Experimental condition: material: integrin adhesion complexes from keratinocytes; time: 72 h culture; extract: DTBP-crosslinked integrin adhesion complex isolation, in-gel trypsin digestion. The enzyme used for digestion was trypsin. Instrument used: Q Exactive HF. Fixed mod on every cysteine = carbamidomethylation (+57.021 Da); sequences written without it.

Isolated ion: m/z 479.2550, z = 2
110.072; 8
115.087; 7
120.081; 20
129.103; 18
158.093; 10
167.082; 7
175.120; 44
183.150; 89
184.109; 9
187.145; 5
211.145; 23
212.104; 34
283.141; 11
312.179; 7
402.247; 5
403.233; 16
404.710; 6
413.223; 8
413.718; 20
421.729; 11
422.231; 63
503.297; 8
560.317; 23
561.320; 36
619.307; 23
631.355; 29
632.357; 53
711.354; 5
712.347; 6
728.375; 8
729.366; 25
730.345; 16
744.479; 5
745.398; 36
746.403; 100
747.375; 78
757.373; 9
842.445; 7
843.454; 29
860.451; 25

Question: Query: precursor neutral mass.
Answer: 956.495 Da, calculated as (m/z − 1.00728) × 2.

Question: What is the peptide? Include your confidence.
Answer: {"PIQTDVER": "99%"}

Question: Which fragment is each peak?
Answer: 158.093: y1-NH3, 175.120: y1, 183.150: a2, 211.145: b2, 403.233: y3, 619.307: y5, 730.345: y6-NH3, 842.445: y7-H2O, 860.451: y7

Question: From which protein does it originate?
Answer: Laminin subunit alpha-3 (LAMA3, Q16787), residues 2308 to 2315.

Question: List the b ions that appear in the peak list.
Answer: b2.

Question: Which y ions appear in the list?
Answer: y1, y3, y5 and y7.

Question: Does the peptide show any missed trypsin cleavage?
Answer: The peptide contains none.